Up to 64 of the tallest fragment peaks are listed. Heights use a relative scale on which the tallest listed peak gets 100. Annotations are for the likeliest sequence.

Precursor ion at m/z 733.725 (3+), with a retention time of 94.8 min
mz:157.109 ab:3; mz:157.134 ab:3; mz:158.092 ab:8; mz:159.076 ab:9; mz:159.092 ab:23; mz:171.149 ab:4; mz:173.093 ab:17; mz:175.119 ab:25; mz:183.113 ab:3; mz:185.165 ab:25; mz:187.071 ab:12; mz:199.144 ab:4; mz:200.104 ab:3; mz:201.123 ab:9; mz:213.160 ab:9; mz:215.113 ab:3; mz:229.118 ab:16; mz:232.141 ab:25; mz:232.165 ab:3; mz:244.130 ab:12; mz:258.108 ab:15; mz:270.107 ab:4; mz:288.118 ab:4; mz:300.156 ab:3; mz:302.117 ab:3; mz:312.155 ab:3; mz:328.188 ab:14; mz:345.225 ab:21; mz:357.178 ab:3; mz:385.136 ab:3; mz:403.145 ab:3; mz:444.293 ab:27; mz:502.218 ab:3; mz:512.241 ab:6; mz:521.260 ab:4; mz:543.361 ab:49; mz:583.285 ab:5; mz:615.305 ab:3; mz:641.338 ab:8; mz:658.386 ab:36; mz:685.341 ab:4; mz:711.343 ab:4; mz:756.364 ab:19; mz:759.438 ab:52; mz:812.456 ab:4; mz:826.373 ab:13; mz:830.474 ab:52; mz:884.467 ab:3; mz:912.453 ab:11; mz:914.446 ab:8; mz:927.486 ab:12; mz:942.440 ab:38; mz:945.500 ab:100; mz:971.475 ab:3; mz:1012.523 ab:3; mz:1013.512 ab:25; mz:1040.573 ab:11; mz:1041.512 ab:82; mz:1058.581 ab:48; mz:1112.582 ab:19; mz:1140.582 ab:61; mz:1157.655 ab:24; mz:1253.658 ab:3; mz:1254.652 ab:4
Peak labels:
175.119,y1+ +R
232.141,y2+ +G
345.225,y3+ +L
444.293,y4+ +V
543.361,y5+ +V
658.386,y6+ +D
759.438,y7+ +T
830.474,y8+ +A
945.500,y9+ +D
1058.581,y10+ +I
1157.655,y11+ +V
258.108,b3+ +AGE
357.178,b4+ +V
641.338,b6+ +QR
756.364,b7+ +D
942.440,b8+ +W
1041.512,b9+ +V
521.260,b9++
1140.582,b10+ +V
1253.658,b11+ +I
1012.523,b19++
157.109,y1-H2O+
158.092,y1-NH3+
215.113,y2-NH3+
812.456,y8-H2O+
1040.573,y10-H2O+
914.446,a8+
1013.512,a9+
1112.582,a10+
159.076,int. GE-CO
171.149,int. VV-CO
173.093,int. AT
185.165,int. VI-CO
187.071,int. GE
199.144,int. VV
201.123,int. EV-CO
213.160,int. VI
229.118,int. EV
270.107,int. DAT-H2O
288.118,int. DAT
300.156,int. IDA
328.188,int. VID
403.145,int. DATD
159.092,imm. W
1254.652,b11+ iso1
Suggested sequence: AGEVQRDWVVIDATDVVLGR picked at isotope +1 - high, 90%
Mods: none; Elemental formula: C96H156N28O31; Cleavages seen: 16 of 19; Neutral mass: 2198.153 Da (M+1 peak)

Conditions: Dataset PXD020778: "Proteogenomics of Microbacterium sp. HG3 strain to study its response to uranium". Taxon: Microbacterium sp. Sample details: strain: HG3. The proteins had been digested by trypsin. What were the spectra measured on? Q Exactive HF.